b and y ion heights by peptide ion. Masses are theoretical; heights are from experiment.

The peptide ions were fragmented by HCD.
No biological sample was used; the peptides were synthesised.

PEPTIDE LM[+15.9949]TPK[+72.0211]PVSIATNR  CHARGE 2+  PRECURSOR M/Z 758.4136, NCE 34
* 857.484 ... 100 (y8)
* 1154.653 ... 56 (y10)
* 661.363 ... 41 (y6)
* 175.119 ... 33 (y1)
* 261.127 ... 30 (b2)
* 1255.700 ... 27 (y11)
* 577.830 ... 18 (y10^2+)
* 574.331 ... 14 (y5)
* 362.174 ... 13 (b3)
* 1057.600 ... 9 (y9)
* 461.247 ... 9 (y4)
* 628.354 ... 4 (y11^2+)
* 390.210 ... 4 (y3)

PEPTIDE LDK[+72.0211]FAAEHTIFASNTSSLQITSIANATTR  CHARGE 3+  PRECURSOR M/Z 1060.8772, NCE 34
* 934.495 ... 100 (y9)
* 1047.579 ... 61 (y10)
* 633.331 ... 49 (y6)
* 1175.638 ... 49 (y11)
* 833.448 ... 46 (y8)
* 746.416 ... 27 (y7)
* 175.119 ... 21 (y1)
* 429.234 ... 21 (b3)
* 562.294 ... 19 (y5)
* 1085.526 ... 19 (b9)
* 1198.610 ... 17 (b10)
* 1345.679 ... 17 (b11)
* 1416.716 ... 14 (b12)
* 1288.722 ... 13 (y12)
* 1462.786 ... 11 (y14)
* 1375.754 ... 11 (y13)
* 448.251 ... 9 (y4)
* 377.214 ... 8 (y3)
* 752.378 ... 6 (b13^2+)
* 984.479 ... 6 (b8)
* 859.923 ... 6 (b15^2+)
* 1617.791 ... 6 (b14)
* 1503.748 ... 6 (b13)
* 1503.756 ... 6 (b28^2+)
* 229.118 ... 5 (b2)
* 276.167 ... 4 (y2)
* 576.303 ... 4 (b4)
* 708.862 ... 4 (b12^2+)
* 647.340 ... 3 (b5)

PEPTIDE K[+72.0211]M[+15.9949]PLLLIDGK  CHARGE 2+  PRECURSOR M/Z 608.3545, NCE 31
* 868.550 ... 100 (y8)
* 204.134 ... 34 (y2)
* 348.159 ... 28 (b2)
* 319.161 ... 19 (y3)
* 545.329 ... 15 (y5)
* 147.113 ... 15 (y1)
* 432.245 ... 13 (y4)
* 658.413 ... 10 (y6)
* 434.779 ... 10 (y8^2+)
* 558.296 ... 7 (b4)
* 508.296 ... 5 (y9^2+)
* 671.380 ... 4 (b5)
* 771.497 ... 4 (y7)
* 1015.586 ... 3 (y9)
* 506.791 ... 2 (b8^2+)
* 784.464 ... 1 (b6)
* 386.252 ... 1 (y7^2+)
* 336.193 ... 1 (b5^2+)
* 1012.575 ... 1 (b8)

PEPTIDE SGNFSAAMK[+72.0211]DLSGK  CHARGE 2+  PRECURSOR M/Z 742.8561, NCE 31
* 147.113 ... 100 (y1)
* 259.104 ... 57 (b3)
* 1079.540 ... 49 (y10)
* 921.471 ... 19 (y8)
* 992.508 ... 19 (y9)
* 850.434 ... 18 (y7)
* 406.172 ... 18 (b4)
* 719.393 ... 16 (y6)
* 404.250 ... 12 (y4)
* 1226.609 ... 11 (y11)
* 291.166 ... 9 (y3)
* 204.134 ... 9 (y2)
* 145.061 ... 6 (b2)
* 766.319 ... 3 (b8)
* 564.241 ... 2 (b6)
* 540.274 ... 2 (y10^2+)
* 641.293 ... 2 (b12^2+)